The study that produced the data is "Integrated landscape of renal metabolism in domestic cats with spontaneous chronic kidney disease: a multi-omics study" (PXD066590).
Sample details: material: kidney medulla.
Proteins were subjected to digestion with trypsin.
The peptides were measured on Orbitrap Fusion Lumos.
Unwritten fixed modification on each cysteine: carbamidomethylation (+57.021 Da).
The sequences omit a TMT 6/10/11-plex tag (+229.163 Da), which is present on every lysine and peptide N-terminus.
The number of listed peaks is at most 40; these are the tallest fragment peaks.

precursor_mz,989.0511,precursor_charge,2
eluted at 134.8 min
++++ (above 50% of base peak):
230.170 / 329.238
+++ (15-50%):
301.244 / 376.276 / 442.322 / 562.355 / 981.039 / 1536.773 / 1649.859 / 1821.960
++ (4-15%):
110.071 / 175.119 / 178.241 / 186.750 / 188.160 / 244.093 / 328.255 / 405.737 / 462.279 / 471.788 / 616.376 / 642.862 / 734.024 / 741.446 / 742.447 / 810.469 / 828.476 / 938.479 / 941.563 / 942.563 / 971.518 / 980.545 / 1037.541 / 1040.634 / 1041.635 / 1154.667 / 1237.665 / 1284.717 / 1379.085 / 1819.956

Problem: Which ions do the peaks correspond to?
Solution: y1 +R at 175.12, b1 +V at 329.24, b2 +I at 442.32, b5 +GNQ at 741.45, b6 +S at 828.48, b7 +L at 941.56, b8 +V at 1040.63, b9 +N at 1154.67, b6-H2O at 810.47, a1 at 301.24, prec-NH3++ at 980.55, tag ion at 230.17, b7 isotope at 942.56, prec-NH3++ isotope at 981.04, b8 isotope at 1041.64

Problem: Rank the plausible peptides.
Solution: VIGNQSLVNELAFTSR (firm, 99%)